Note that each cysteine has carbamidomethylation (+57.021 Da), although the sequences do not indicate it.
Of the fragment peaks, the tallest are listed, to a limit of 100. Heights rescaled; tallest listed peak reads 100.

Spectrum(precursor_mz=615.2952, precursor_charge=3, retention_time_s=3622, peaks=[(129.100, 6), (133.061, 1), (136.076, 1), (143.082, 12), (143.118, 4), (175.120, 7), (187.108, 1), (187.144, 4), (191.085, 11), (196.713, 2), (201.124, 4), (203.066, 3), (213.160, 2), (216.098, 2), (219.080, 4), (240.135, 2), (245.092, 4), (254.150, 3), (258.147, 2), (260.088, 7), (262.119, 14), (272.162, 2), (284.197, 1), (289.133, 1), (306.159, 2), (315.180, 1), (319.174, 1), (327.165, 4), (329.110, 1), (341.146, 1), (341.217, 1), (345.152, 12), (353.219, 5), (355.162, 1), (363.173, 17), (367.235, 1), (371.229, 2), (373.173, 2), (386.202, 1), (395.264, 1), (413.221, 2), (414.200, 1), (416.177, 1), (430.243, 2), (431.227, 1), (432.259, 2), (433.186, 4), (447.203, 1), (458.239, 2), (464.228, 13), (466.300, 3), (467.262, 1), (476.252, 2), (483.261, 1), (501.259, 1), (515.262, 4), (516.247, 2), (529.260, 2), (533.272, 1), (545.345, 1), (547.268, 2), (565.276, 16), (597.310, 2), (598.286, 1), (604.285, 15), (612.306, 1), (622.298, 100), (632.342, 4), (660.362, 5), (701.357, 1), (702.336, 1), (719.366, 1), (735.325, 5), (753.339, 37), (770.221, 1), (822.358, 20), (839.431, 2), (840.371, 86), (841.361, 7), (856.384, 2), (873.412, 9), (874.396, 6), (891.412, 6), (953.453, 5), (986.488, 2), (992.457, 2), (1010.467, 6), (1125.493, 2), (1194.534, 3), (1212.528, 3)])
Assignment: FNTIGVSDGISMGTTGMR
Match probability: 99%
Mods: none
Theoretical neutral mass: 1842.8604 Da
Mass error: +1.8 ppm
Bonds covered: 14 of 17
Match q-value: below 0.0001
Observed mass: 1842.864 Da
What each peak is: 622.298 [y6], 840.371 [y8], 753.339 [y7], 822.358 [y8-H2O], 565.276 [y5], 604.285 [y6-H2O], 262.119 [b2], 464.228 [y4], 345.152 [b3-H2O], 191.085 [internal SM-CO], 873.412 [b9-H2O], 260.088 [internal SDG], 175.120 [y1], 891.412 [b9], 874.396 [b9-NH3], 1010.467 [y10], 953.453 [y9], 735.325 [y7-H2O], 219.080 [internal SM], 632.342 [b6], 515.262 [b5-H2O], 245.092 [b2-NH3], 201.124 [internal IS], 203.066 [internal SD], 1212.528 [y12], 254.150 [internal TIG-H2O], 1194.534 [y12-H2O], 992.457 [y10-H2O], 1125.493 [y11], 371.229 [internal TIGV], 216.098 [internal NT], 272.162 [internal TIG], 458.239 [b4-H2O], 373.173 [internal SDGI], 547.268 [y5-H2O], 240.135 [internal GIS-H2O], 516.247 [b5-NH3], 306.159 [y2], 476.252 [b4], 986.488 [b10-H2O], 258.147 [internal GIS], 386.202 [internal NTIG], 701.357 [b7-H2O], 289.133 [y2-NH3], 447.203 [y4-NH3], 719.366 [b7], 187.108 [internal VS], 533.272 [b5], 702.336 [b7-NH3]

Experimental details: Source species: Sordaria macrospora. Recorded for this sample: strain: R19027 (wild type); genotype: wild type; genome: PRJNA391581; material: mycelium; time: 7 days; medium: BMM liquid medium; method: trypsin digestion, pH 8. Enzyme used for proteolysis: trypsin.